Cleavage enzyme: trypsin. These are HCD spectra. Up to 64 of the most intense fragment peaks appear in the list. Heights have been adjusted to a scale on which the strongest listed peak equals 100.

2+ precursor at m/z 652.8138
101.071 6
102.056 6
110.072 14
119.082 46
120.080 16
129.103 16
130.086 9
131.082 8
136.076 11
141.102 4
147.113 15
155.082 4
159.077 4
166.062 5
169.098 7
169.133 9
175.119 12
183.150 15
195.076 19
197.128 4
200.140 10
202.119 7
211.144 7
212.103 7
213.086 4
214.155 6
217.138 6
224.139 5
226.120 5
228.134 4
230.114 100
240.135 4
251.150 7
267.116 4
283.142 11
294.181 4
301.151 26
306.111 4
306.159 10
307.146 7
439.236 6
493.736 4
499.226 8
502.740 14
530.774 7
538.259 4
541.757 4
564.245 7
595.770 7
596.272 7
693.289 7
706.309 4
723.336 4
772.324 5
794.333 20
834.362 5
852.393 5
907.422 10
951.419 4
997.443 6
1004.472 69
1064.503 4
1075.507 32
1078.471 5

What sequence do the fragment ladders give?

The 2+ precursor ion, m/z 652.8138, has neutral mass 1303.613 Da.

y series read C-terminus first; origin at water plus a proton (19.018):
y1 175.119: +156.101 = R
y2 306.159: +131.040 = M
y4 564.245: +258.086 = tentatively E + E
y5 693.289: +129.044 = E
y6 794.333: +101.044 = T
y7 907.422: +113.089 = L/I
y8 1004.472: +97.050 = P
y9 1075.507: +71.035 = A
Step from the last y ion to MH+: 229.11 = a gap consistent with Q + T

Here is the b series, read from the N-terminus and starting from a proton (1.007):
b2 230.114: +229.107 = a gap consistent with Q + T
b3 301.151: +71.037 = A

Partial sequence: (229.107 Da)APLTE(258.086 Da)MR. I and L are not distinguished.

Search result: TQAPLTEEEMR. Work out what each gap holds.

TQ weighs 229.106, for the gap of 229.107.
EE weighs 258.085, for the gap of 258.086.
The peptide's calculated mass is 1303.608 Da.

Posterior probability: 0.99
Labelled peaks: 101.07 = imm(Q), 102.06 = imm(E), 141.10 = int. AP-CO, 169.10 = int. AP, 175.12 = y1, 183.15 = int. PL-CO, 202.12 = a2, 211.14 = int. PL, 212.10 = b2-H2O, 213.09 = b2-NH3, 230.11 = b2, 283.14 = b3-H2O, 301.15 = b3, 306.16 = y2, 493.74 = y8-H2O 2+, 502.74 = y8 2+, 538.26 = y9 2+, 564.25 = y4, 693.29 = y5, 794.33 = y6, 907.42 = y7, 1004.47 = y8, 1075.51 = y9